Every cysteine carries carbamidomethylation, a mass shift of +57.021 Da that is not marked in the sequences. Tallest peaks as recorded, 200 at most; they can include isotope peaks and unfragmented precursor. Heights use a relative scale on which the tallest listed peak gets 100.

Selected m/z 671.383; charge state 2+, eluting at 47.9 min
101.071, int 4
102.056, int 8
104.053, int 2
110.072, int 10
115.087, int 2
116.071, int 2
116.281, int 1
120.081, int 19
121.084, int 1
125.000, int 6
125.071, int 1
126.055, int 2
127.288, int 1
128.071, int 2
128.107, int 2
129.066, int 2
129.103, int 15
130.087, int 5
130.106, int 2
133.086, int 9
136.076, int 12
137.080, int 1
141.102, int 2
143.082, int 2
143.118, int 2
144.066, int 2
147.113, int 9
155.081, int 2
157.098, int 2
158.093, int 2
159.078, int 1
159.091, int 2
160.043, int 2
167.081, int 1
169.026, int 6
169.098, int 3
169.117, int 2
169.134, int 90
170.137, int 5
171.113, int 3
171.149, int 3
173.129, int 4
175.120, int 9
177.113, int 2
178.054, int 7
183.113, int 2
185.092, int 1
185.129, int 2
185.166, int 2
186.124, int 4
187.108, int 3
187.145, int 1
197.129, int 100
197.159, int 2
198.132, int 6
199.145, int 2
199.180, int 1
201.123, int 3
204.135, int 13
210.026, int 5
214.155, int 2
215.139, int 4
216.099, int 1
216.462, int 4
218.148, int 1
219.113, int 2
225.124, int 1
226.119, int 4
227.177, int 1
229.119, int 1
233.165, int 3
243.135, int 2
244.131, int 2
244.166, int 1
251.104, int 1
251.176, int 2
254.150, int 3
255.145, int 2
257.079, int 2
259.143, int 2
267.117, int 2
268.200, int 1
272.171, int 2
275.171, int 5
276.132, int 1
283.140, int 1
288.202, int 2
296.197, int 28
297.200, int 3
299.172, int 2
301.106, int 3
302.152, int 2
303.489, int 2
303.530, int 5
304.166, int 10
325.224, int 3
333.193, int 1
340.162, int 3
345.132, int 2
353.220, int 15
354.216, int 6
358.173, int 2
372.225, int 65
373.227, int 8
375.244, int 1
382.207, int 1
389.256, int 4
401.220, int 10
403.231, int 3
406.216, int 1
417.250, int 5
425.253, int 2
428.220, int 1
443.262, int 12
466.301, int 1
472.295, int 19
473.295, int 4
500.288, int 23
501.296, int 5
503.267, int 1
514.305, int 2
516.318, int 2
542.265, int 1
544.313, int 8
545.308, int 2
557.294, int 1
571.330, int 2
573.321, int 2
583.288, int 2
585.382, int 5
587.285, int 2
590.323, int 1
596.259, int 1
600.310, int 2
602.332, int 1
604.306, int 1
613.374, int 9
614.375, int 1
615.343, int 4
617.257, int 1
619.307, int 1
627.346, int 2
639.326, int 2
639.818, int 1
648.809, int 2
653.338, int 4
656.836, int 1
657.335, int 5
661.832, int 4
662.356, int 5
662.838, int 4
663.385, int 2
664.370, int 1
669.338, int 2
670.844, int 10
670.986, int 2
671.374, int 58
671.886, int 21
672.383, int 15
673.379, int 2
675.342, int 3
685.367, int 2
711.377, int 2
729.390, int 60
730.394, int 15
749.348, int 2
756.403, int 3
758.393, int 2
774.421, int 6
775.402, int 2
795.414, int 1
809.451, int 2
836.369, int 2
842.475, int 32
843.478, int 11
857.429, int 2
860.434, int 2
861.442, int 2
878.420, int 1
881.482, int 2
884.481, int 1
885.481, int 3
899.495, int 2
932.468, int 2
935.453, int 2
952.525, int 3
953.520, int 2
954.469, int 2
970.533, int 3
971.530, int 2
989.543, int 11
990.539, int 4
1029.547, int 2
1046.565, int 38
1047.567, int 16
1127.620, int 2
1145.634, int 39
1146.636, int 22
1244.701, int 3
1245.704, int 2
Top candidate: PVVGFIGGATAPAGK
Estimated confidence: 0.99
Monoisotopic mass: 1340.7452 Da
Matched intensity: 65%
Bond coverage: 13 of 14
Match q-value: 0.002
From protein: Succinate--CoA ligase [ADP-forming] subunit alpha (sucD, A0ABT6THC8)
Residues: 238-252
Residues the ladder does not order: none
Peak annotations: {"101.071": "internal GA-CO", "120.081": "immonium F", "121.084": "immonium F 13C", "129.066": "internal GA", "129.103": "y1-H2O+", "130.087": "y1-NH3+", "130.106": "y1-H2O+ 13C", "141.102": "internal AP-CO", "143.118": "internal IG-CO", "147.113": "y1+", "157.098": "internal VG", "169.098": "internal AP", "169.134": "a2+", "170.137": "a2+ 13C", "171.113": "internal IG", "171.149": "internal VV-CO", "186.124": "y2-H2O+", "187.108": "y2-NH3+", "197.129": "b2+", "198.132": "b2+ 13C", "199.145": "internal VV", "204.135": "y2+", "226.119": "internal PAG", "244.131": "internal ATA", "268.200": "a3+", "275.171": "y3+", "296.197": "b3+", "297.200": "b3+ 13C", "299.172": "y7-H2O++", "304.166": "internal VGF", "325.224": "a4+", "353.220": "b4+", "354.216": "y4-H2O+", "372.225": "y4+", "373.227": "y4+ 13C", "417.250": "internal VGFI", "443.262": "y5+", "472.295": "a5+", "473.295": "a5+ 13C", "500.288": "b5+", "544.313": "y6+", "573.321": "y13++", "613.374": "b6+", "614.375": "b6+ 13C", "615.343": "y7+", "711.377": "y9-H2O+", "729.390": "y9+", "730.394": "y9+ 13C", "842.475": "y10+", "843.478": "y10+ 13C", "881.482": "b10-H2O+", "899.495": "b10+", "952.525": "b11-H2O+", "953.520": "b11-H2O+ 13C", "970.533": "b11+", "971.530": "b11+ 13C", "989.543": "y11+", "990.539": "y11+ 13C", "1029.547": "y12-NH3+", "1046.565": "y12+", "1047.567": "y12+ 13C", "1127.620": "y13-H2O+", "1145.634": "y13+", "1146.636": "y13+ 13C", "1244.701": "y14+", "1245.704": "y14+ 13C"}

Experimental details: organism=Cohnella sp. Sample details: strain: 56 VKM B-36720; genome: JAZDQE000000000; material: culture supernatant (secretome); extract: in-gel tryptic digest. Digested with trypsin. Fragmentation: HCD; instrument: Q Exactive HF.